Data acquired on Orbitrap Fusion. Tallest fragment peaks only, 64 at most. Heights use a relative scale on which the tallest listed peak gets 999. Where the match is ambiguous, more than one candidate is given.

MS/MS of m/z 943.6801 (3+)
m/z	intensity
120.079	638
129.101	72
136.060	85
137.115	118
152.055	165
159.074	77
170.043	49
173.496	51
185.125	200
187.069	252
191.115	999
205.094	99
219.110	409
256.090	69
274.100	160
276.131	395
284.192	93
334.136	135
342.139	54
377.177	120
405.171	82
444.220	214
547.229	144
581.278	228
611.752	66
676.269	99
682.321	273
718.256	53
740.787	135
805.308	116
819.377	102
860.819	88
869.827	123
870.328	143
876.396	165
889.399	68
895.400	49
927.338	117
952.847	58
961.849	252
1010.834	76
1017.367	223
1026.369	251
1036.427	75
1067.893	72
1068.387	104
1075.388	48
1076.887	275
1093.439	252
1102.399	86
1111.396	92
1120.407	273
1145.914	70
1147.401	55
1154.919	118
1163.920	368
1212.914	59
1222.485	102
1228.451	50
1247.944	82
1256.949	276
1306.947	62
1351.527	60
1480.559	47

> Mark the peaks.
185.125: y1 | 284.192: y2 | 444.220: y3 | 581.278: y4 | 682.321: y5 | 819.377: y6 | 876.396: y7 | 1036.427: y8 | 1093.439: y9 | 547.229: y9++ | 1222.485: y10 | 611.752: y10++ | 1351.527: y11 | 676.269: y11++ | 1480.559: y12 | 740.787: y12++ | 805.308: y13++ | 869.827: y14++ | 927.338: y15++ | 1010.834: y16++ | 1212.914: y20++ | 219.110: b2 | 276.131: b3 | 405.171: b4 | 860.819: y14-H2O++ | 961.849: y16-H3PO4++ | 1026.369: y17-H3PO4++ | 1076.887: y18-H3PO4++ | 1120.407: y19-H3PO4++ | 1163.920: y20-H3PO4++ | 1228.451: y21-H3PO4++ | 1256.949: y22-H3PO4++ | 191.115: a2 | 377.177: a4 | 159.074: internal GE-CO | 187.069: internal GE | 205.094: internal FG | 256.090: internal GES-H2O | 274.100: internal GES | 334.136: internal FGE | 120.079: immonium F | 870.328: y14++ isotope

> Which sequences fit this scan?
AFGESSTES[Phospho]DEEEEEGC[Carbamidomethyl]GHTHC[Carbamidomethyl]VR[Label:13C(6)15N(4)]
Chance of being right: 0.99

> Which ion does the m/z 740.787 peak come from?
Peak m/z 740.787 -> y12++: the last 12 residues (EEEGCGHTHCVR), charge 2+.

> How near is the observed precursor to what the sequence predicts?
The computed m/z is 943.6807; the error is therefore -0.6 ppm.

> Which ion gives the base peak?
You are looking at a2 at m/z 191.115, which corresponds to the first 2 residues (AF), charge 1+, minus CO.

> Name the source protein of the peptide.
E3 ubiquitin-protein ligase PPP1R11 (PPP1R11, O60927), residues 69 to 92.